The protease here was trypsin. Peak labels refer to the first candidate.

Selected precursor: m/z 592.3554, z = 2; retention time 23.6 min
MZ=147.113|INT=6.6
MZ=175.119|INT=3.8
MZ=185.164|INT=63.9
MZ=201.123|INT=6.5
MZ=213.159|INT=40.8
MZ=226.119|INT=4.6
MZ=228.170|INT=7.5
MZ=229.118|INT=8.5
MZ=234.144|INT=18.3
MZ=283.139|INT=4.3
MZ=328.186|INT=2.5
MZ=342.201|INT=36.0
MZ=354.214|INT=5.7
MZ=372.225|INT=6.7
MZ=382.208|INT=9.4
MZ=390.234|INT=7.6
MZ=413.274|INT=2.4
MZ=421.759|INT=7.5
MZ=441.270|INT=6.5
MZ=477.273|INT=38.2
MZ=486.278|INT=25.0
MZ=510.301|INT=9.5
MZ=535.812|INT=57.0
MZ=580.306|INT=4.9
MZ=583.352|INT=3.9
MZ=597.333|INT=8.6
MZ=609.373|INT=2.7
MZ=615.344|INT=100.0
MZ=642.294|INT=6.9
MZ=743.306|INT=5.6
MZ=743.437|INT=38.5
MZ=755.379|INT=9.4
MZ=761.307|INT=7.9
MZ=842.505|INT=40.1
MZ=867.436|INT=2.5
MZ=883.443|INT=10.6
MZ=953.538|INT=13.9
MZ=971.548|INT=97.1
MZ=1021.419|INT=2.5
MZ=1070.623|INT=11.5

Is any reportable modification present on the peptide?
None.

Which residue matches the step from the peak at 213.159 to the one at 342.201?
Peak-to-peak difference 129.042; matches glutamate (E), residue mass 129.043.

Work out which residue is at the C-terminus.
Lysine (K)

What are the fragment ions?
y6 615.344
y9 971.548
a2 185.164
y10²⁺ 535.812
b2 213.159
y8 842.505
y7 743.437
y9-H2O²⁺ 477.273
b3 342.201
y9²⁺ 486.278
y2 234.144
y9-H2O 953.538
y10 1070.623
b10-H2O²⁺ 510.301
PQGV internal 382.208
y6-H2O 597.333
VE internal 229.118
y4 390.234
VK internal 228.170
y8²⁺ 421.759
y7²⁺ 372.225
y1 147.113
b4 441.270
VE-CO internal 201.123
KPQ internal 354.214
PQ internal 226.119
PQG internal 283.139
parent-H2O²⁺ 583.352
VEV internal 328.186
a4 413.274

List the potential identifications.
{"IVEVKPQGVSK": "high"}

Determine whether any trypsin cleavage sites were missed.
Zero missed sites.

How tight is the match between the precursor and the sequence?
The m/z should be 592.3559 in theory, so the error is -0.8 ppm.

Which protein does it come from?
Probable alpha,alpha-trehalose-phosphate synthase [UDP-forming] 10 (TPS10, O80738), residues 748 to 758; the same sequence is also encoded elsewhere (other genes: 14).

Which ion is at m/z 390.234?
m/z 390.234 is y4: the last 4 residues (GVSK), charge 1+.